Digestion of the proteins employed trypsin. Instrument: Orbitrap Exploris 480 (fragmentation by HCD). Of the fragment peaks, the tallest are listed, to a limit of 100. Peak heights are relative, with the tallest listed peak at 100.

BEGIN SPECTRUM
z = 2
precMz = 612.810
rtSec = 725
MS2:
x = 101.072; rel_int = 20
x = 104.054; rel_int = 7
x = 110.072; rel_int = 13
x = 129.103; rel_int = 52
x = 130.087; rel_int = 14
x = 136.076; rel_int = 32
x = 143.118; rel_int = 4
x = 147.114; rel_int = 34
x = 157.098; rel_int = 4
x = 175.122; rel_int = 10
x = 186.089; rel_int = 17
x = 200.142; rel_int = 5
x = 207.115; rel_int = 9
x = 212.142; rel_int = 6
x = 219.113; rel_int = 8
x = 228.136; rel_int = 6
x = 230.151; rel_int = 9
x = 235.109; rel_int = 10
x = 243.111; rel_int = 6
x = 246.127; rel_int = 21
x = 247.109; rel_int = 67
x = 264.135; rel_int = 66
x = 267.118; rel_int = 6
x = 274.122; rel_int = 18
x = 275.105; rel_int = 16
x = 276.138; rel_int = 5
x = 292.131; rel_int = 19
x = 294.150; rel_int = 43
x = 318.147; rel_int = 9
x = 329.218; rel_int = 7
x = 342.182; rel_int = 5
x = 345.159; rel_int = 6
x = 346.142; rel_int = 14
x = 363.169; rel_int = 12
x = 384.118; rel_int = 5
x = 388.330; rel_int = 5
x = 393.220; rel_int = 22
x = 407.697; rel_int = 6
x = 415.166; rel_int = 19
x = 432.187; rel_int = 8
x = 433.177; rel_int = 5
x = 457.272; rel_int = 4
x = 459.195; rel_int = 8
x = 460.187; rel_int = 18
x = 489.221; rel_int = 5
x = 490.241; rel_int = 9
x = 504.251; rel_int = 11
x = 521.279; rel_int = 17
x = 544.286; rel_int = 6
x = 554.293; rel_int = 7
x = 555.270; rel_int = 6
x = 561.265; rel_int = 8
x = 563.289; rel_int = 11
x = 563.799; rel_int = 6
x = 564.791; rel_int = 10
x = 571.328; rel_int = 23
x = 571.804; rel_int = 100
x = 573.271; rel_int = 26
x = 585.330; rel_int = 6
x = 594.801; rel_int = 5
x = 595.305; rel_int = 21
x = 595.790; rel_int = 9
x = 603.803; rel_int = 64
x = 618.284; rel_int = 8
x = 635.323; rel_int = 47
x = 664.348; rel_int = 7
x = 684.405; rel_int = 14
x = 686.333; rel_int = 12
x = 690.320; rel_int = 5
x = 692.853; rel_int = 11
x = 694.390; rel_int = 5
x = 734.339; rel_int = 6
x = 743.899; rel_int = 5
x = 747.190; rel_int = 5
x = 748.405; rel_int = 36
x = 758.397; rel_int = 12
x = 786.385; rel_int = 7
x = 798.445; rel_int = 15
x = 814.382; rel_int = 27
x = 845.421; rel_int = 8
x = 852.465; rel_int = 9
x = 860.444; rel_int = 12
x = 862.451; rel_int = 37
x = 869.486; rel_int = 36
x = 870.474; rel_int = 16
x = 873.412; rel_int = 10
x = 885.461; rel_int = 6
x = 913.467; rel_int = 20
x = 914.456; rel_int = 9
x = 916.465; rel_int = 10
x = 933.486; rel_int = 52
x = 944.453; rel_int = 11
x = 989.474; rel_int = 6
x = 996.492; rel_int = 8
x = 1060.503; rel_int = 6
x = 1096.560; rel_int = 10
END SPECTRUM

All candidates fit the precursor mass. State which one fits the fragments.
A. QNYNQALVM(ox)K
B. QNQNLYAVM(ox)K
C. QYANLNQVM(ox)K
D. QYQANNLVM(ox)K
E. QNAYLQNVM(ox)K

C fits best.

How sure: very high
Peak identities: 101.072 a1; 104.054 imm(M); 129.103 y1-H2O; 130.087 y1-NH3; 136.076 imm(Y); 147.114 y1; 186.089 int(AN); 200.142 int(NL-CO); 207.115 int(YA-CO); 228.136 int(NL); 230.151 y2-CH4SO; 235.109 int(YA); 243.111 int(NQ); 264.135 a2; 274.122 b2-H2O; 275.105 b2-NH3; 276.138 y2-H2O; 292.131 b2; 294.150 y2; 329.218 y3-CH4SO; 342.182 int(NLN); 345.159 b3-H2O; 346.142 b3-NH3; 363.169 b3; 393.220 y3; 460.187 b4-NH3; 504.251 y4-NH3; 521.279 y4; 571.328 y5-CH4SO; 573.271 b5-NH3; 603.803 precursor-H2O++; 635.323 y5; 684.405 y6-CH4SO; 686.333 b6-H2O; 748.405 y6; 814.382 b7-H2O; 845.421 y7-NH3; 862.451 y7; 869.486 y8-CH4SO; 913.467 b8-H2O; 916.465 y8-NH3; 933.486 y8; 1060.503 b9-H2O; 1096.560 y9